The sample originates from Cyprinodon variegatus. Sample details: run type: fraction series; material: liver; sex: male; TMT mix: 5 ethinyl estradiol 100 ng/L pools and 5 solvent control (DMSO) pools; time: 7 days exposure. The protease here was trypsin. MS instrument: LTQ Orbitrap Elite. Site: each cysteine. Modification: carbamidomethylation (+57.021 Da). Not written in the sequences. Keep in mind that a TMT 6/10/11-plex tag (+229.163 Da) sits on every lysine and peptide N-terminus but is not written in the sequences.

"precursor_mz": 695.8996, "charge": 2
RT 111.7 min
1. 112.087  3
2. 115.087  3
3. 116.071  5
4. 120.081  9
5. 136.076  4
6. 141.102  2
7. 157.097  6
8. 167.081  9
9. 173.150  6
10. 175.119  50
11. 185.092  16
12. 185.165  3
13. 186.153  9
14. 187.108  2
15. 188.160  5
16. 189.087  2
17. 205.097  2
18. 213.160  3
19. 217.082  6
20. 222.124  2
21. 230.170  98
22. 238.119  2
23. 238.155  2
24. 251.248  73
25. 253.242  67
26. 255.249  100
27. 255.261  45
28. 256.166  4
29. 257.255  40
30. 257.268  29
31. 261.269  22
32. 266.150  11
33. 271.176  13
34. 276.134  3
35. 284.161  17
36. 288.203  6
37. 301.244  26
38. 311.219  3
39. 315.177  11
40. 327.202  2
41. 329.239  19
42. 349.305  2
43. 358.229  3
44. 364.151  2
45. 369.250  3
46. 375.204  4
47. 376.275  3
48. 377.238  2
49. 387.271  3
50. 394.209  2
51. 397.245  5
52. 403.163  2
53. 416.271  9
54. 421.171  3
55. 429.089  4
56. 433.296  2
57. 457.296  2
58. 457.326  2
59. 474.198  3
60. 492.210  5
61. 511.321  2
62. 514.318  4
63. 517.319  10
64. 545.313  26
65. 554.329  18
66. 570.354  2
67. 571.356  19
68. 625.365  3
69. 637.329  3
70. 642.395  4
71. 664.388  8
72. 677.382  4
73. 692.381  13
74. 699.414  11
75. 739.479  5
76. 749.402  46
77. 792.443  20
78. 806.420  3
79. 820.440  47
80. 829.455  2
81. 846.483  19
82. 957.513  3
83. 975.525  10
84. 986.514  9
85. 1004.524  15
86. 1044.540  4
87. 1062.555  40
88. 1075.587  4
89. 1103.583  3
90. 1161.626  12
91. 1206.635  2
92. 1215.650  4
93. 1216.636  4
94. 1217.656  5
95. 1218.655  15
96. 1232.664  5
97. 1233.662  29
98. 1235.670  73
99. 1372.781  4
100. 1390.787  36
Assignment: VSEFGAPSVLR
ID confidence: very high
Close rivals: none found
Modifications: only the fixed ones | Chemical formula: C60[13C]4H104N15[15N]O18 | Theoretical neutral mass: 1389.7819 Da | Precursor error: +2.0 ppm | Intensity explained: 48% | Bonds covered: 9 of 10 | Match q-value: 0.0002 | Protein: Crystallin, zeta (quinone reductase) (A0A3Q2G0L5) | Precursor neutral mass: 1389.785 Da | Residues the ladder does not order: P7-S8
Explained peaks: 112.087 -> imm(R-NH3) | 120.081 -> imm(F) | 175.119 -> y1 | 230.170 -> intact tag | 266.150 -> PSV-H2O internal | 271.176 -> y2-NH3 | 276.134 -> FGA internal | 284.161 -> PSV internal | 288.203 -> y2 | 301.244 -> a1 | 329.239 -> b1 | 364.151 -> SEF internal | 387.271 -> y3 | 397.245 -> PSVL internal | 416.271 -> b2 | 421.171 -> SEFG internal | 517.319 -> a3 | 545.313 -> b3 | 554.329 -> y5-NH3 | 571.356 -> y5 | 625.365 -> y6-NH3 | 642.395 -> y6 | 664.388 -> a4 | 692.381 -> b4 | 699.414 -> y7 | 749.402 -> b5 | 792.443 -> a6 | 820.440 -> b6 | 829.455 -> y8-NH3 | 846.483 -> y8 | 957.513 -> y9-H2O | 975.525 -> y9 | 986.514 -> b8-H2O | 1004.524 -> b8 | 1044.540 -> y10-H2O | 1062.555 -> y10 | 1103.583 -> b9 | 1390.787 -> prec